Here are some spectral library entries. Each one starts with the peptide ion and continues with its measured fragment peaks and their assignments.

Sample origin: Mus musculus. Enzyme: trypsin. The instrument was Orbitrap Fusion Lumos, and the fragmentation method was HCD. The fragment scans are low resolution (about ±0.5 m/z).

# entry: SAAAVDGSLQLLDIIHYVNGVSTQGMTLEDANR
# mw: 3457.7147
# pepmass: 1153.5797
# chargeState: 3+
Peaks
301.2 999 [b_4];
230.1 947 [b_3];
1531.3 691;
1530.5 672 [y_28++];
159.1 565 [b_2];
1473.0 561 [y_27++];
1322.7 494 [y_12];
1344.9 469;
1006.6 458 [y_9];
1323.7 449 [y_12 isotope];
1473.9 439;
360.2 404 [y_3];
1281.0 404;
1223.9 345 [y_22++];
1580.2 331 [y_29++];
942.6 330;
1167.3 324 [y_21++];
1580.9 320;
1007.5 318 [y_9 isotope];
1134.6 317 [y_10];
183.1 311;
211.2 301;
1110.1 300;
943.7 299;
1224.8 298;
1336.0 292;
312.3 291;
475.3 291 [y_4];
400.3 290 [b_5];
940.6 284;
185.1 282;
818.5 279 [y_7];
355.1 277;
1082.3 276;
231.1 275;
283.2 270 [b_4-H2O];
1465.0 269;
1327.6 268;
829.5 266;
175.1 262 [y_1];
242.2 262;
1401.0 262 [y_25++];
997.5 261;
1592.9 259 [y_15];
187.2 257;
854.1 255 [y_23+++];
1307.1 255;
1479.8 248;
1444.5 237 [y_26++];
136.1 234 [imm(Y)];
1240.4 234;
1593.9 228 [y_15 isotope];
302.2 224;
1282.0 224;
1248.9 223;
310.3 223;
996.6 222 [y_18++ or b_11-NH3];
1130.9 218;
1008.6 210;
229.2 207;
716.4 205;
1081.6 197;
980.6 188;
1084.0 186
//
Conf.: 99%

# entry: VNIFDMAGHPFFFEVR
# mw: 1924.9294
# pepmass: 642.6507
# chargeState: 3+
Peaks
941.5 999 [y_7];
942.5 897;
214.2 813 [b_2];
493.4 483 [b_9++];
800.7 330 [y_13++];
943.5 328;
727.1 269 [y_12++];
274.2 230 [y_2];
857.7 227;
197.1 220 [b_2-NH3];
175.1 220 [y_1];
169.1 202;
801.4 197;
625.4 196;
476.3 194;
215.2 193;
1136.6 191;
200.2 190;
129.1 183;
157.1 180 [y_1-H2O];
136.1 177;
669.6 170 [y_11++];
540.0 161 [y_8++];
282.2 147;
697.3 139 [y_5];
201.2 134;
484.3 134 [b_9-H2O++];
659.3 132;
429.3 124;
376.3 115;
756.4 114;
440.3 111;
471.4 110 [y_7++];
327.2 105 [b_3];
530.5 100;
914.7 99;
512.3 98;
805.2 98;
844.5 95 [y_6];
1207.5 94;
1206.7 92 [y_10];
744.5 92;
802.6 86;
1079.6 83;
1137.6 83;
1135.6 80 [y_9];
1078.5 77 [y_8];
727.9 75;
579.4 71;
369.2 70;
568.6 70 [y_9++];
531.4 68;
317.1 68;
342.2 68;
303.2 67;
782.5 65;
785.5 64;
924.7 64;
1012.5 63;
928.6 55;
1268.6 51;
1453.7 50;
1013.6 46;
1251.8 44
//
Conf.: 99%

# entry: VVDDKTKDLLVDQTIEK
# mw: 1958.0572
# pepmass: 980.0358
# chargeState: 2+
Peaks
129.1 999 [y_1-H2O];
972.2 684;
618.3 560 [y_5];
1402.8 550 [y_12];
881.1 500 [y_15++];
1301.8 489 [y_11];
971.3 461 [prec-H2O++];
171.1 460 [a_2];
1173.6 436 [y_10];
199.2 435 [b_2];
304.2 432;
823.6 427 [y_14++];
733.4 427 [y_6];
276.2 415 [y_2];
901.5 396 [b_8];
1341.7 392 [b_12];
1226.7 384 [b_11];
658.3 383 [b_6];
204.1 330;
931.2 321;
258.1 319 [y_2-H2O];
1058.6 315 [y_9];
832.4 315 [y_7];
557.3 291 [b_5];
777.0 287;
244.2 285;
882.1 284;
1127.7 283 [b_10];
1128.7 282;
1014.6 282 [b_9];
1174.6 278 [y_10 isotope];
833.4 274;
786.6 271 [b_7];
766.5 270;
147.1 268 [y_1];
785.7 262;
601.4 253 [y_5-NH3];
490.4 251 [y_4];
765.7 251;
389.3 234 [y_3];
883.2 232;
359.2 216;
600.4 214 [y_5-H2O];
1404.9 205;
1302.8 201 [y_11 isotope];
619.3 198 [y_5 isotope];
138.1 197;
175.1 193;
1403.8 192 [y_12 isotope];
1090.5 192;
1175.6 191;
429.3 190 [b_4];
513.4 182;
604.5 180;
440.3 176;
345.3 175;
282.3 175;
341.1 165;
1342.8 164 [b_12 isotope];
1177.8 164;
460.4 163;
1092.6 156;
1059.6 156 [y_9 isotope];
1227.8 153 [b_11 isotope]
//
Conf.: 99%

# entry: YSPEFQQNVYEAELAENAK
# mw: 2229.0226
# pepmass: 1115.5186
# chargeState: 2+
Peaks
990.9 999 [y_17++];
1137.5 828 [y_10];
227.1 806;
129.2 688 [y_1-H2O];
1138.5 599 [y_10 isotope];
1350.7 568 [y_12];
974.4 555 [y_9];
138.1 551;
374.2 498;
136.1 484;
845.5 469 [y_8];
1107.2 433;
147.1 427 [y_1];
461.2 415 [y_4];
1222.7 395;
502.2 390;
975.5 376 [y_9 isotope];
532.3 371 [y_5];
175.0 354;
204.1 352;
332.2 343 [y_3];
186.2 341;
1391.1 321;
201.1 304 [y_2-NH3];
1084.6 300;
630.4 300;
957.4 298 [y_9-NH3];
1069.4 298;
1461.9 295;
1215.0 295;
1236.8 292 [y_11];
1396.8 287;
1284.2 285;
982.7 281;
645.3 280 [y_6];
981.8 280;
843.3 261;
1754.9 252;
1090.1 249;
1091.4 246;
1498.8 245;
1047.6 241;
1002.4 240;
354.3 237;
1290.8 236;
894.6 232;
617.3 230;
315.3 228;
696.1 227;
1502.3 226;
1499.9 224;
1286.9 224;
346.2 219;
314.3 217 [y_3-H2O];
223.2 216 [a_2];
880.4 215 [b_7];
1325.6 214;
1479.9 214;
1309.0 209;
283.3 207;
587.4 205;
274.1 205;
745.1 205;
851.9 205
//
Conf.: 99%

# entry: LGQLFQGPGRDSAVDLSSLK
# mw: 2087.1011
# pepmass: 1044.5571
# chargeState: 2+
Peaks
272.2 999;
1035.8 831 [prec-H2O++];
1036.8 817;
129.1 775 [y_1-H2O];
1541.7 691 [b_15];
547.4 608 [y_5];
771.5 602 [b_15++];
1520.8 573;
299.3 566 [b_3];
434.3 546 [y_4];
147.1 495 [y_1];
347.2 486 [y_3];
1542.8 435 [b_15 isotope];
435.4 435;
760.5 415;
260.3 404 [y_2];
244.2 399;
1519.8 387;
175.1 366;
761.4 362;
1046.7 339;
130.0 332;
548.3 326;
838.7 325;
772.5 323;
662.4 317 [y_6];
1169.7 315 [b_11];
570.4 309;
663.3 306;
988.3 304 [y_19++];
1543.8 300;
894.4 297;
204.1 293;
1426.8 290 [b_14];
895.4 284;
1401.7 283 [y_14];
828.1 281 [b_16++];
714.9 281;
1027.7 277;
762.4 277;
906.7 274;
274.2 273;
185.1 272;
1217.8 267;
978.6 260;
980.6 251;
1135.3 249;
183.2 244;
1348.8 242;
897.1 237;
989.2 233;
499.3 227;
514.4 223;
328.2 220;
831.6 219;
1344.8 218 [y_13];
412.2 207 [b_4];
981.4 207;
1402.7 206 [y_14 isotope];
638.4 206;
1171.4 203;
687.4 200 [b_6];
1228.5 198;
384.3 194 [a_4]
//
Conf.: 99%